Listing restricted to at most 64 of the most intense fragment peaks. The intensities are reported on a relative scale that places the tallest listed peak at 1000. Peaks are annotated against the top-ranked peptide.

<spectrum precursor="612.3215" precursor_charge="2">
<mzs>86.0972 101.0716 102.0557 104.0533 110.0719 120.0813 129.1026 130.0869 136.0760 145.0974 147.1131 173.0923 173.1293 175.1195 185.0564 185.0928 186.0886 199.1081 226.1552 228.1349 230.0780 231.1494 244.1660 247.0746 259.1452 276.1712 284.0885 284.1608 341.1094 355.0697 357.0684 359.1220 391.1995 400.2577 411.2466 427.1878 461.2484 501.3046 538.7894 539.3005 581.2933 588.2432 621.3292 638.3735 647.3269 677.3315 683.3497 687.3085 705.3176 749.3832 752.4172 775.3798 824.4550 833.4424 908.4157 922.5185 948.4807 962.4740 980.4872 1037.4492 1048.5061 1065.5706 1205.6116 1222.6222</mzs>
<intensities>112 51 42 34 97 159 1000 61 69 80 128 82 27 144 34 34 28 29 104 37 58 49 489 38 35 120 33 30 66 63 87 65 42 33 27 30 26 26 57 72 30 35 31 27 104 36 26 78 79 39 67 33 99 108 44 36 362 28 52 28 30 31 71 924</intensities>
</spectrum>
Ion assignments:
* 101.0716 = Imm-Q
* 120.0813 = Imm-F
* 129.1026 = y1-H2O
* 130.0869 = y1-NH3
* 147.1131 = y1
* 226.1552 = y2-H2O
* 244.1660 = y2
* 259.1452 = b2-NH3
* 276.1712 = b2
* 391.1995 = b3
* 400.2577 = y4
* 501.3046 = y5
* 538.7894 = y10++
* 948.4807 = y9
* 962.4740 = b9-H2O
* 980.4872 = b9
Peptide: FKN[Deamidated]GFQTGVPK (confidence 99%)
Mods: deamidation on N3 | Calculated mass: 1222.6346 Da | Error: -5.0 ppm | Cleavages seen: 7 of 10 | Order taken from the database: G4-Q6, G8-V9

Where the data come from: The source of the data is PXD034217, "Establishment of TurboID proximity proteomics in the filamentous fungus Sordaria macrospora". Origin (species): Sordaria macrospora. Conditions of this sample: material: mycelium; medium: Sordaria Westergaard's medium with 50 nM biotin and 40 mg/L arginine; time: 4 days growth; treatment: biotin boost 10 µM, 30 min; extract: biotin affinity purification (Strep-Tactin). Enzymatic digestion was performed using trypsin. The peptides were measured on Q Exactive HF. Fragment peaks have been charge-reduced to 1+ wherever their charge could be determined.